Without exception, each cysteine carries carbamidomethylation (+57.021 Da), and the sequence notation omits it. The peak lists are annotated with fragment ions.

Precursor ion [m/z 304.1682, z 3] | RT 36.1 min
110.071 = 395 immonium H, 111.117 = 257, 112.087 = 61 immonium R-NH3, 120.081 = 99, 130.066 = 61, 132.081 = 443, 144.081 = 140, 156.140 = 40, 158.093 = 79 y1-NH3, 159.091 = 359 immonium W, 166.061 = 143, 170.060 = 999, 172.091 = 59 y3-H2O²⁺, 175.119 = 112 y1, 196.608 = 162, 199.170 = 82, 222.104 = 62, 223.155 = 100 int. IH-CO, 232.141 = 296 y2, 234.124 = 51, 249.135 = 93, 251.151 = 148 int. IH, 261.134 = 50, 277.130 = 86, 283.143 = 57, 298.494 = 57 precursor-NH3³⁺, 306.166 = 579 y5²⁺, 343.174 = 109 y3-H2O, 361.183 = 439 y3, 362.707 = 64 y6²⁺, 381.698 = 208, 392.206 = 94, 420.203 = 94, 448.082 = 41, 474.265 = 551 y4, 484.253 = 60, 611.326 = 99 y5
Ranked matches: {"WIHIEGR": "99%"}
Mods: none
Molecular formula: C42H63N13O10
Share of listed intensity explained: 51%
Bond coverage: 6 of 6
From protein: Ketohexokinase (KHK, P50053)
Protein positions: 135-141
Precursor neutral mass: 909.483 Da

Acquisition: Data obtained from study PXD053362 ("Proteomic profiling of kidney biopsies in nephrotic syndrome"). Origin (species): Homo sapiens. Sample conditions: material: laser-microdissected kidney biopsy tissue (FFPE); clinical group: idiopathic nephrotic syndrome. Peptides were generated by digestion with trypsin. Run on Orbitrap Exploris 480, fragmented with HCD.